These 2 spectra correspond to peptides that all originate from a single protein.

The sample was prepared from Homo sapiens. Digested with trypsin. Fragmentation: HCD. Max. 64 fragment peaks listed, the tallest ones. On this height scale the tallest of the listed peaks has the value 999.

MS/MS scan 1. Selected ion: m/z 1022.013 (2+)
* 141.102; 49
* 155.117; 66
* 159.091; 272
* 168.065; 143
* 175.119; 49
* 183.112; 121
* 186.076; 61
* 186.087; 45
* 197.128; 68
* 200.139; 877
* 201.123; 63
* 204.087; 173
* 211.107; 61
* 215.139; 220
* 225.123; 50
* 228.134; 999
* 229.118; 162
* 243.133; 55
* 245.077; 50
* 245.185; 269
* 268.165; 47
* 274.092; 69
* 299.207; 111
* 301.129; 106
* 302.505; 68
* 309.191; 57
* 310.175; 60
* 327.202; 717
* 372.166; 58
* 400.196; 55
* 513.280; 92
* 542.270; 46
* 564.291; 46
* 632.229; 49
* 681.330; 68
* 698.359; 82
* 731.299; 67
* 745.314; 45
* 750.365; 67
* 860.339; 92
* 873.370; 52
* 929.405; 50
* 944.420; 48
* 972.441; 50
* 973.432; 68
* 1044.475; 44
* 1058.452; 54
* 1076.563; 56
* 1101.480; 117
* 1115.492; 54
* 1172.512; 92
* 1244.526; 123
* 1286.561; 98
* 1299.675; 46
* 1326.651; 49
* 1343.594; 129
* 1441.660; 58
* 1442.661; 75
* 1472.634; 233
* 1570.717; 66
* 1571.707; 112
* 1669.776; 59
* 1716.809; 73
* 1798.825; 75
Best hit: NLVWNAGALHYSDEVEII 0.99
Peak labels: b2 (228.134) | a2 (200.139) | b3 (327.202) | immonium W (159.091) | y2 (245.185) | internal EI-CO (215.139) | internal EV (229.118) | b14 M+1 (1571.707) | a3 (299.207) | internal WN (301.129) | b4 (513.280) | b6 (698.359) | b16 (1798.825) | b13 M+1 (1442.661) | y15 (1716.809) | b6-NH3 (681.330) | b14 (1570.717) | internal EV-CO (201.123) | b2-NH3 (211.107) | b3-NH3 (310.175) | b15 (1669.776) | b13 (1441.660) | internal WNA (372.166) | b3-H2O (309.191) | b10 (1076.563) | internal EI (243.133) | internal VWN (400.196) | internal DE (245.077) | internal EI-H2O (225.123) | b12 (1326.651) | internal NA (186.087)

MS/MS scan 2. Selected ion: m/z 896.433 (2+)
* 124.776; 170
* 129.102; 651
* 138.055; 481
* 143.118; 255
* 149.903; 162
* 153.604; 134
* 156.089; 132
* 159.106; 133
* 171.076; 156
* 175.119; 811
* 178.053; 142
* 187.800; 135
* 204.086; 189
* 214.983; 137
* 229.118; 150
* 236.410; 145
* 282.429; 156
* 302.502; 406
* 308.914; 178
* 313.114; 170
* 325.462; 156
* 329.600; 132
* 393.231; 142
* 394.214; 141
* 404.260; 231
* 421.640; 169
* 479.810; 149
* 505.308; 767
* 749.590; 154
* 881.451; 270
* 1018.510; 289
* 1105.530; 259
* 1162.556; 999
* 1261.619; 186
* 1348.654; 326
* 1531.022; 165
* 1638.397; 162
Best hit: LDGSASVGSHNFDTTKR 0.99
Peak labels: y10 (1162.556) | y1 (175.119) | y4 (505.308) | y12 (1348.654) | y8 (1018.510) | y7 (881.451) | y9 (1105.530) | y3 (404.260) | y11 (1261.619) | b2 (229.118)

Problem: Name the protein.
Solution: Collagen alpha-1(VI) chain (COL6A1, P12109).

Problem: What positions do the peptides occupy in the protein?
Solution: NLVWNAGALHYSDEVEII (83-100), LDGSASVGSHNFDTTKR (834-850).

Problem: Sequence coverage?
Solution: 35 of its 1028 residues (3%).